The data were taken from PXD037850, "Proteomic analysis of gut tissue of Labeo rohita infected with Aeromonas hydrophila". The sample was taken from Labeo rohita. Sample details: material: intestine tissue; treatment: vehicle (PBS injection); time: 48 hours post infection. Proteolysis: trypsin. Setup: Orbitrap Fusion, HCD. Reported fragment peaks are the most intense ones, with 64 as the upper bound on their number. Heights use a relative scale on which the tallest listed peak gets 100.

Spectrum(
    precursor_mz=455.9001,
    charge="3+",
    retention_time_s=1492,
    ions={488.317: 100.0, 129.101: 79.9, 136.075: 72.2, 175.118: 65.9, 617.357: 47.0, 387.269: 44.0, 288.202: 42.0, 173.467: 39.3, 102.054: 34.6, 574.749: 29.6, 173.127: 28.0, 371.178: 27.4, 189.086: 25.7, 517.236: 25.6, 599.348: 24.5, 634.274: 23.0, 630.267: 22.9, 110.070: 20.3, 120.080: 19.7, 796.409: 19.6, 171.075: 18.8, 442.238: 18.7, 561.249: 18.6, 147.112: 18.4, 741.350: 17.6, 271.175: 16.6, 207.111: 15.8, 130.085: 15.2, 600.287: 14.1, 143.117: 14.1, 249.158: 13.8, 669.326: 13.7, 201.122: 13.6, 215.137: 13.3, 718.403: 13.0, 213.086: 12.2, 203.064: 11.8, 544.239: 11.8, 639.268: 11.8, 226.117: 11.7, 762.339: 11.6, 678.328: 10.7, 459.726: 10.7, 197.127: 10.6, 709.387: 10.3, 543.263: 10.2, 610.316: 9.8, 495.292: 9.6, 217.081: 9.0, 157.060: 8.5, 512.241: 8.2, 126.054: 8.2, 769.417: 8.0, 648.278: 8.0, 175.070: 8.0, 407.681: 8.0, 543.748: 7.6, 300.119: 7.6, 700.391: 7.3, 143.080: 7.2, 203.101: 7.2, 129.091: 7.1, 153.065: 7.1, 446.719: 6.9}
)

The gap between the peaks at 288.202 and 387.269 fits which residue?
Observed 99.067, residue mass 99.068, matched to valine (V).

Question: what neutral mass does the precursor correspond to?
That works out to 1364.678 Da: (m/z − 1.00728) × 3.

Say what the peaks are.
y1 at 175.118, y2 at 288.202, y3 at 387.269, y4 at 488.317, y5 at 617.357, y6 at 718.403, b2 at 203.064, b5 at 561.249, b6 at 648.278, y2-NH3 at 271.175, y5-H2O at 599.348, y6-H2O at 700.391, b6-H2O at 630.267, a2 at 175.070, E immonium at 102.054

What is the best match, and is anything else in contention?
1. SDKETSTETVIR | very high

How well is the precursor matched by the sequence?
The error is +0.1 ppm, given a calculated m/z of 455.9001.

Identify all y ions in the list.
y1, y2, y3, y4, y5 and y6.